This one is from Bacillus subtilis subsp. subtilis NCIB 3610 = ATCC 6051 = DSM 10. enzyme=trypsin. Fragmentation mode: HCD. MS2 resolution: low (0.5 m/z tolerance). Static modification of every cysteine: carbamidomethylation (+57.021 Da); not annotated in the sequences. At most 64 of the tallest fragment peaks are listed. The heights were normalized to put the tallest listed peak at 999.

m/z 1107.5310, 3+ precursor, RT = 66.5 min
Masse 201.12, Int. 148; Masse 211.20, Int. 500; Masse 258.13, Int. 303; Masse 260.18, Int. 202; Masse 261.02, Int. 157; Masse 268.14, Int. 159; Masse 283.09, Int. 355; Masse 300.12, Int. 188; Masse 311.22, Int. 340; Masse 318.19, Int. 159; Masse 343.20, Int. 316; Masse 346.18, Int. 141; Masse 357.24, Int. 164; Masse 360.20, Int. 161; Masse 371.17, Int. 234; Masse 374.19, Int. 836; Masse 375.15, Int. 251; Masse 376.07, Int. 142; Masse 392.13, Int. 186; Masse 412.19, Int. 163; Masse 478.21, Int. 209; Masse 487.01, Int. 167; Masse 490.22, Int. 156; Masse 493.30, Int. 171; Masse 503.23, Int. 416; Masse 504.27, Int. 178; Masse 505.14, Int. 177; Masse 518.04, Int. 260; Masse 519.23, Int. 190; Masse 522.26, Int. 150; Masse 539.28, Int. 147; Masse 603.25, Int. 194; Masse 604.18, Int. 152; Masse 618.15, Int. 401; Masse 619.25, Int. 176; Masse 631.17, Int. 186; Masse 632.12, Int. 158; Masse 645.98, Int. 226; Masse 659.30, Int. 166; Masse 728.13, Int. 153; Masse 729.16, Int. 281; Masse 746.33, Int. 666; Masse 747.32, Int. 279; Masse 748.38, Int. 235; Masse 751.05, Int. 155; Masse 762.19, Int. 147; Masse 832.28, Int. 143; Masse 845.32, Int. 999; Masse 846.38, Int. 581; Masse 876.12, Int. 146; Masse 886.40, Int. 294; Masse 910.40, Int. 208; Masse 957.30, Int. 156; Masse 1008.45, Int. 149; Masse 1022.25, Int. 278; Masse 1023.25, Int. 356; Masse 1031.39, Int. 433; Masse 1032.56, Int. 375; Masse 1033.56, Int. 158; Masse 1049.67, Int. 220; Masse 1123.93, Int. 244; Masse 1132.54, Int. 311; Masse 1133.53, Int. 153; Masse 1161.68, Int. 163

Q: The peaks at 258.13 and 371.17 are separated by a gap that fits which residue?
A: The interval measures 113.04 and matches leucine or isoleucine (L/I), residue mass 113.08.

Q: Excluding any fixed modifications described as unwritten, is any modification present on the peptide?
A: Yes (oxidation on M9).

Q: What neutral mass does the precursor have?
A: With 1.00728 as the proton mass, (m/z − 1.00728) × 3 = 3319.571 Da.

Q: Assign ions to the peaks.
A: 260.18 (y2) | 374.19 (y3) | 503.23 (y4) | 618.15 (y5) | 845.32 (y7) | 1031.39 (y8) | 1132.54 (y9) | 201.12 (b2) | 258.13 (b3) | 371.17 (b4) | 631.17 (b6) | 343.20 (a4) | 490.22 (a5) | 746.33 (y6 or b7) | 375.15 (y3 13C) | 504.27 (y4 13C) | 619.25 (y5 13C) | 846.38 (y7 13C) | 1133.53 (y9 13C)

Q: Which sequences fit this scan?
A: AEGIFIDEM(ox)PVAPIYFYTDTWVQDENLK (confidence 99%)

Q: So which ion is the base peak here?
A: m/z 845.32 is assigned as y7, that is, the last 7 residues (VQDENLK), charge 1+.

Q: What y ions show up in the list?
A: y2, y3, y4, y5, y7, y8 and y9.